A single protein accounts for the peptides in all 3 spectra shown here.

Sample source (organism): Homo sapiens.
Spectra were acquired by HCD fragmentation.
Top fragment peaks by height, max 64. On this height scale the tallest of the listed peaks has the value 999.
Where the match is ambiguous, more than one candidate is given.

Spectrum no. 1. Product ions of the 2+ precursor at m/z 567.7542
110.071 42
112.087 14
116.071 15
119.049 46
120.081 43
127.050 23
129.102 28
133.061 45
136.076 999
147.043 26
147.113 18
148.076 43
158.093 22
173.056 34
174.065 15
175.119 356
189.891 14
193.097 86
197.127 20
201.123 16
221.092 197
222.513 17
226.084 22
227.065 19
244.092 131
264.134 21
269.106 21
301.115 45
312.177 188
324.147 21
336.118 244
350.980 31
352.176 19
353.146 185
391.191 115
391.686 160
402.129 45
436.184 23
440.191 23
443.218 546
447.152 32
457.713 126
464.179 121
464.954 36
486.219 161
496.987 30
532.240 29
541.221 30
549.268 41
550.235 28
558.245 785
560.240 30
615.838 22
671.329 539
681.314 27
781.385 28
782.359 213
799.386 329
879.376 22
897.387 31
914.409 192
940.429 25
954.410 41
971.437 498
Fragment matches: 175.119 y1, 312.177 y2, 443.218 y3, 558.245 y4, 671.329 y5, 799.386 y6, 914.409 y7, 457.713 y7^2, 971.437 y8, 486.219 y8^2, 221.092 b2, 336.118 b3, 464.179 b4, 158.093 y1-NH3, 541.221 y4-NH3, 781.385 y6-H2O, 782.359 y6-NH3, 391.191 y6-H2O^2, 391.686 y6-NH3^2, 897.387 y7-NH3, 954.410 y8-NH3, 447.152 b4-NH3, 560.240 b5-NH3, 193.097 a2, 436.184 a4, 173.056 internal GD, 244.092 internal DQ, 269.106 internal MH, 301.115 internal GDQ, 110.071 imm. H, 112.087 imm. R-NH3, 136.076 imm. Y
Peptide candidates:
1. YGDQIDMHR (prob. 99%)

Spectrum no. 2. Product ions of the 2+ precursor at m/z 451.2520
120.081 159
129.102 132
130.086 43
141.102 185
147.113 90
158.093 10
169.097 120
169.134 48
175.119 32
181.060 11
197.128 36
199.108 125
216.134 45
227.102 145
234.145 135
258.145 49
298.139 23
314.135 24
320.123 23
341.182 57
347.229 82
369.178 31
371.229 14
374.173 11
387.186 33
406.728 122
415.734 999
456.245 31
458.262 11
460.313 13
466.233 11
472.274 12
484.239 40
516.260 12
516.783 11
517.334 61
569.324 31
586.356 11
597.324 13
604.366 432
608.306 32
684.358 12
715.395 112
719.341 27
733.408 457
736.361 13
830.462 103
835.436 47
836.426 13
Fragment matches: 147.113 y1, 234.145 y2, 347.229 y3, 460.313 y4, 517.334 y5, 604.366 y6, 733.408 y7, 830.462 y8, 415.734 y8^2, 169.097 b2, 298.139 b3, 129.102 y1-H2O, 130.086 y1-NH3, 216.134 y2-H2O, 586.356 y6-H2O, 715.395 y7-H2O, 406.728 y8-H2O^2, 141.102 a2, 199.108 internal PE-CO, 227.102 internal PE, 258.145 internal SGL, 314.135 internal PES, 371.229 internal SGLL, 387.186 internal ESGL, 484.239 internal PESGL, 597.324 internal PESGLL
Peptide candidates:
1. APESGLLSK (prob. 99%)

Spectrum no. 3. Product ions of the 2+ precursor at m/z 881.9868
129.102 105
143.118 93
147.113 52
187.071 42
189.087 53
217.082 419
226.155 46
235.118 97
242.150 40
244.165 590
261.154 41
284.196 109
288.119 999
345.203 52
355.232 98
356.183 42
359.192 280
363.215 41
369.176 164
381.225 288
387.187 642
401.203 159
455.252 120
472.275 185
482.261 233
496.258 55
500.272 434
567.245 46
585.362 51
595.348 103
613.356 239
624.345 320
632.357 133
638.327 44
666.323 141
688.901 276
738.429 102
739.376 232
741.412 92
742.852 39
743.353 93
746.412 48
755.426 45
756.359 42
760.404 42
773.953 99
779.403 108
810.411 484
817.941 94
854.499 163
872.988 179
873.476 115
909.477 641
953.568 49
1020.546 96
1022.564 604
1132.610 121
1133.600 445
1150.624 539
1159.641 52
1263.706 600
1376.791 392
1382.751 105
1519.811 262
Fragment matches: 147.113 y1, 244.165 y2, 381.225 y3, 496.258 y4, 624.345 y5, 739.376 y6, 810.411 y7, 909.477 y8, 1022.564 y9, 1150.624 y10, 1263.706 y11, 632.357 y11^2, 1376.791 y12, 688.901 y12^2, 738.429 y13^2, 773.953 y14^2, 217.082 b2, 288.119 b3, 387.187 b4, 500.272 b5, 613.356 b6, 741.412 b7, 854.499 b8, 953.568 b9, 1382.751 b13, 1519.811 b14, 760.404 b14^2, 129.102 y1-H2O, 226.155 y2-H2O, 363.215 y3-H2O, 1132.610 y10-H2O, 1133.600 y10-NH3, 369.176 b4-H2O, 482.261 b5-H2O, 595.348 b6-H2O, 189.087 a2, 359.192 a4, 472.275 a5, 585.362 a6, 872.988 parent-H2O^2, 873.476 parent-NH3^2, 187.071 internal AD, 235.118 internal HP, 242.150 internal LQ, 284.196 internal AVL, 355.232 internal LLQ
Peptide candidates:
1. SEAVLLQLVADKDHPK (prob. 99%)

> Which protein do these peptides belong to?
Isochorismatase domain-containing protein 1 (ISOC1, Q96CN7).

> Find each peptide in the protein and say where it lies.
YGDQIDMHR (58-66), SEAVLLQLVADKDHPK (262-277), APESGLLSK (289-297).

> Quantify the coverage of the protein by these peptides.
They cover 34 of 298 residues (11%).